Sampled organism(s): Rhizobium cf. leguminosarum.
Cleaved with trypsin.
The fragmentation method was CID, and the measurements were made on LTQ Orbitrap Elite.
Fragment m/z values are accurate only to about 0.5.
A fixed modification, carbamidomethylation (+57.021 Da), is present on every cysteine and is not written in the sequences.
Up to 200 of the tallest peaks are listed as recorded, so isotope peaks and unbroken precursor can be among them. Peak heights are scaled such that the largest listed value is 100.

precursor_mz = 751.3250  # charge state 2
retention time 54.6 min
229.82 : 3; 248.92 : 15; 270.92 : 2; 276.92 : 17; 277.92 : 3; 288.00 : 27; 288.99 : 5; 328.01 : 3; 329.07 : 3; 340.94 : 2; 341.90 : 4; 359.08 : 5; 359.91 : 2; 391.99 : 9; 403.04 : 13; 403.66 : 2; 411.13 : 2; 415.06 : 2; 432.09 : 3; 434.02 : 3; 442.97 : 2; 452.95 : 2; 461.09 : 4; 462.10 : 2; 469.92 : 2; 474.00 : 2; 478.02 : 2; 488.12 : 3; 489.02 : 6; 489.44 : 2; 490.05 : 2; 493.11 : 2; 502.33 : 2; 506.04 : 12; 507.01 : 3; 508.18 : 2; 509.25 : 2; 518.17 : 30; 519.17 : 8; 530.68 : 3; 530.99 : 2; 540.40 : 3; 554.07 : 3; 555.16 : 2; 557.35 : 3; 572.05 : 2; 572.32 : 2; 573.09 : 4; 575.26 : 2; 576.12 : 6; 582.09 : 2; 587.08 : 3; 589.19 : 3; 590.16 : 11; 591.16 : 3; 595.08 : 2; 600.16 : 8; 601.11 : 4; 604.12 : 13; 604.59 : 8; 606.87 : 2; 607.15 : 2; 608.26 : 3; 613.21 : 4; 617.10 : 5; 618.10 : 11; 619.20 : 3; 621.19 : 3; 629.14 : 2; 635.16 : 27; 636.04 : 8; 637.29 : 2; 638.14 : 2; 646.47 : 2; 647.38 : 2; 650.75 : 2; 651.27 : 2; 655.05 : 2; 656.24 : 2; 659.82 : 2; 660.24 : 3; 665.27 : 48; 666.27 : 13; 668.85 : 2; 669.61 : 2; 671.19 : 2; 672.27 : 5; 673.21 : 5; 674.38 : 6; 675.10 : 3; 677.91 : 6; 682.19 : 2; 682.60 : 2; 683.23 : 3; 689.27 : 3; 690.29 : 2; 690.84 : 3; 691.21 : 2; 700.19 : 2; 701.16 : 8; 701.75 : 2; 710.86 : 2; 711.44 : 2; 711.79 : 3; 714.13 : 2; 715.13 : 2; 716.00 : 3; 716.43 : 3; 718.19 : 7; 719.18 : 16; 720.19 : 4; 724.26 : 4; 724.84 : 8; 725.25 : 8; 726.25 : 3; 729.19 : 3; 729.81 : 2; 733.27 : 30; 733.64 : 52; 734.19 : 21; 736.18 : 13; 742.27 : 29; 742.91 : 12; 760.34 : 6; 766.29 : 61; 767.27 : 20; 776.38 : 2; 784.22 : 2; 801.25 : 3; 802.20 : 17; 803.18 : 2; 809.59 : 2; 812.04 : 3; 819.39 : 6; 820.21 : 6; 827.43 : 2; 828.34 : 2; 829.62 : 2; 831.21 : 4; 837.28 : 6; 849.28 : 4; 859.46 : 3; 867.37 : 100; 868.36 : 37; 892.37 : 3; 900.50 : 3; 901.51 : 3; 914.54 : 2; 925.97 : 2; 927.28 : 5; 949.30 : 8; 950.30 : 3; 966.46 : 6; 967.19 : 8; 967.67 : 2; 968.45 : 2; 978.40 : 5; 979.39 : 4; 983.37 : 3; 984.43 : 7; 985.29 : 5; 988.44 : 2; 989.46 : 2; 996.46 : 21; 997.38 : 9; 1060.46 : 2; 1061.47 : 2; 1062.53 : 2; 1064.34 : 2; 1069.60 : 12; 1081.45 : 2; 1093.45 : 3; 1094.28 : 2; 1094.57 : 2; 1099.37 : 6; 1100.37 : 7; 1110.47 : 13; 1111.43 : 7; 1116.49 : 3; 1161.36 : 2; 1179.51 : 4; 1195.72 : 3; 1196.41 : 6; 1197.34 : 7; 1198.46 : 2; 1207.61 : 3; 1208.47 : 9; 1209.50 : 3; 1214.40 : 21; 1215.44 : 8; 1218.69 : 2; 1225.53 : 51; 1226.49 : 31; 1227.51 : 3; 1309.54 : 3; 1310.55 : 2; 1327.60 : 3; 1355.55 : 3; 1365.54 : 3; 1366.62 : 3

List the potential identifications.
{"FEDNETTFDDLR": 0.99}

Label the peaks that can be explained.
248.92 a2, 276.92 b2, 288.00 y2, 391.99 b3, 403.04 y3, 488.12 b4-H2O, 506.04 b4, 507.01 b4 iso1, 518.17 y4, 519.17 y4 iso1, 607.15 a5, 618.10 b5-NH3, 619.20 b5-NH3 iso1, 635.16 b5, 636.04 b5 iso1, 665.27 y5, 666.27 y5 iso1, 718.19 b6-H2O, 719.18 b6-NH3, 720.19 b6-NH3 iso1, 736.18 b6, 742.27 precursor-H2O²⁺, 766.29 y6, 767.27 y6 iso1, 820.21 b7-NH3, 837.28 b7, 867.37 y7, 868.36 y7 iso1, 978.40 y8-H2O, 996.46 y8, 997.38 y8 iso1, 1093.45 y9-NH3, 1094.28 y9-NH3 iso1, 1099.37 b9, 1110.47 y9, 1111.43 y9 iso1, 1196.41 b10-H2O, 1197.34 b10-NH3, 1198.46 b10-NH3 iso1, 1208.47 y10-NH3, 1209.50 y10-NH3 iso1, 1214.40 b10, 1215.44 b10 iso1, 1225.53 y10, 1226.49 y10 iso1

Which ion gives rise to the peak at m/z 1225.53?
m/z 1225.53: y10, the last 10 residues (DNETTFDDLR), charge 1+.

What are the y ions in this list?
y2, y3, y4, y5, y6, y7, y8, y9 and y10.